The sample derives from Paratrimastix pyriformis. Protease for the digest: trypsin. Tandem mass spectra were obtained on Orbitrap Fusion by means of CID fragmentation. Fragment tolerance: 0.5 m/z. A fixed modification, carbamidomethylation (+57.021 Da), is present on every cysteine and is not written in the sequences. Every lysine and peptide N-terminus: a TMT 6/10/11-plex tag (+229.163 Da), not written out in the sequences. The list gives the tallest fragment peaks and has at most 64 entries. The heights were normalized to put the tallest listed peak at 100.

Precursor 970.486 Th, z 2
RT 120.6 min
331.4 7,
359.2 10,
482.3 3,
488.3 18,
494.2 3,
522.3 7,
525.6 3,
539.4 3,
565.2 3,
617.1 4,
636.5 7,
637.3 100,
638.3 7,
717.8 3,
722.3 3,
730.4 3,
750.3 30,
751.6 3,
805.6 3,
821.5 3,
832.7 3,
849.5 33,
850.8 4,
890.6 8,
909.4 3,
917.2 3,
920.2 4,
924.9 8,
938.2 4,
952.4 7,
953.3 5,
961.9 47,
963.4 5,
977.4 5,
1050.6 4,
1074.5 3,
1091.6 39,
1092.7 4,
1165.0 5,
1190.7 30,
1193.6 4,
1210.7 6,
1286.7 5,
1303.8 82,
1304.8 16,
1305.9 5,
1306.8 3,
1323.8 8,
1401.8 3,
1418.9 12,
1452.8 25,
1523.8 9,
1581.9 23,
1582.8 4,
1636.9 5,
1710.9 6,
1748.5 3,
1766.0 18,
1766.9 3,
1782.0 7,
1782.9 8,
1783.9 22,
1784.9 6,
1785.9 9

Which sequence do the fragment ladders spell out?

The precursor, m/z 970.486 with charge state 2+, has neutral mass 1938.957 Da.

y series, read from the C-terminus, beginning at water plus a proton (19.018):
y 488.3: +469.3 = a gap (residues unknown)
y 730.4: +242.1 = perhaps E + L/I, or N + Q (order unknown)
y 890.6: +160.2 = C(+57.02)
y 1091.6: +201.0 = perhaps N + S (order unknown)
y 1190.7: +99.1 = V
y 1303.8: +113.1 = L/I
y 1418.9: +115.1 = D
y 1581.9: +163.0 = Y
From the final y ion to the whole peptide (MH+): 358.1 = E with the terminal +229.16

From a start of one proton (1.007), the b ions read from the N-terminal end:
b1 359.2: +358.2 = E with the terminal +229.16
b2 522.3: +163.1 = Y
b3 637.3: +115.0 = D
b4 750.3: +113.0 = L/I
b5 849.5: +99.2 = V
b7 1050.6: +201.1 = perhaps N + S (order unknown)
b8 1210.7: +160.1 = C(+57.02)
b9 1323.8: +113.1 = L/I
b10 1452.8: +129.0 = E
b11 1523.8: +71.0 = A
b12 1636.9: +113.1 = L/I
b13 1766.0: +129.1 = E
Remaining mass between the last b ion and MH+ - H2O: 156.0 = R

Together the steps give EYDLV[gap 201.1]CLEALER, with each open stretch written as its mass. Any L could be I.

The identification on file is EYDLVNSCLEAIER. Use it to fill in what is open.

The gap of 201.1 is NS, calculated 201.075.
Peptide mass: 1938.956 Da (calculated).

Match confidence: confident
Peaks accounted for: y4 = 488.3; y6 = 730.4; y7 = 890.6; y9 = 1091.6; y10 = 1190.7; y11 = 1303.8; y12 = 1418.9; y13 = 1581.9; b1 = 359.2; b2 = 522.3; b3 = 637.3; b4 = 750.3; b5 = 849.5; b7 = 1050.6; b8 = 1210.7; b9 = 1323.8; b10 = 1452.8; b11 = 1523.8; b12 = 1636.9; b13 = 1766.0; y11-17 = 1286.7; y12-17 = 1401.8; b8-17 = 1193.6; a1 = 331.4; a5 = 821.5; precursor-18^2+ = 961.9; b3 isotope = 638.3; y9 isotope = 1092.7; y11 isotope = 1304.8; y13 isotope = 1582.8; b13 isotope = 1766.9